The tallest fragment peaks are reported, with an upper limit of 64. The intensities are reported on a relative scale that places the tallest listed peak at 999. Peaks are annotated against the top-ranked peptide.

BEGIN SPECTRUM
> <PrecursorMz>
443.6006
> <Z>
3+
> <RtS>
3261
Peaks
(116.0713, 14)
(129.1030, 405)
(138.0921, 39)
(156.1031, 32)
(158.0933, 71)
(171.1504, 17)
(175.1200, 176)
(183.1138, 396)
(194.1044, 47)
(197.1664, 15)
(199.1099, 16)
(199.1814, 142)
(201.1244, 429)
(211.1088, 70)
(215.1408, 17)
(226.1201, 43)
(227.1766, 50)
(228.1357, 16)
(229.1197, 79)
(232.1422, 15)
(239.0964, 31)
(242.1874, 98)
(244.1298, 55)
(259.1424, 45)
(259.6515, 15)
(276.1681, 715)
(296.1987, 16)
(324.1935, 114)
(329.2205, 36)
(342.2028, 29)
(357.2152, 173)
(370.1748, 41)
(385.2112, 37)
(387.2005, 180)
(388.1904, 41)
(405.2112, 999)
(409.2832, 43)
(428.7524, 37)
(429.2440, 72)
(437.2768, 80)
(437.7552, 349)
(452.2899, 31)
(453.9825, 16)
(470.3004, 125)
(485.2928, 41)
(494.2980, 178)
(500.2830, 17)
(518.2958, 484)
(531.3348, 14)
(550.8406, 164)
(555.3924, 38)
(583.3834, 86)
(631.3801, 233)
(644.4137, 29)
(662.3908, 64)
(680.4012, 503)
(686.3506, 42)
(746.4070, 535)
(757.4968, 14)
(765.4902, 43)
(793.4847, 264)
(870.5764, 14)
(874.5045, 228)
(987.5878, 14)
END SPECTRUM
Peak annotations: y1+ at 175.1200, y2+ at 276.1681, y3+ at 405.2112, y4+ at 518.2958, y4++ at 259.6515, y5+ at 631.3801, y6+ at 746.4070, y7+ at 874.5045, y7++ at 437.7552, y8+ at 987.5878, y8++ at 494.2980, y9++ at 550.8406, b2+ at 229.1197, b3+ at 342.2028, b5+ at 583.3834, y1-NH3+ at 158.0933, y2-NH3+ at 259.1424, y3-H2O+ at 387.2005, y3-H2O++ at 194.1044, y4-H2O+ at 500.2830, y7-H2O++ at 428.7524, y7-NH3++ at 429.2440, y8-H2O++ at 485.2928, b2-H2O+ at 211.1088, b3-H2O+ at 324.1935, b4-H2O+ at 437.2768, b6-H2O+ at 680.4012, b7-H2O+ at 793.4847, a2+ at 201.1244, a5+ at 555.3924, int LL-CO at 199.1814, int LL at 227.1766, int LK at 242.1874, int KD at 244.1298, int LKD at 357.2152, int LLKD at 470.3004
Ranked matches:
  EVLLKDLLETR, very high
Calculated monoisotopic mass: 1327.7711 Da | Error: +6.7 ppm | Share of listed intensity explained: 82% | From protein: Cingulin (CGN, Q9P2M7) | Residues: 463-473 | Precursor neutral mass: 1327.780 Da | Order not fixed by the main ion series: E1-V2

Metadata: The sample analysed here came from Homo sapiens. Proteins were digested with trypsin. MS/MS fragmentation: HCD.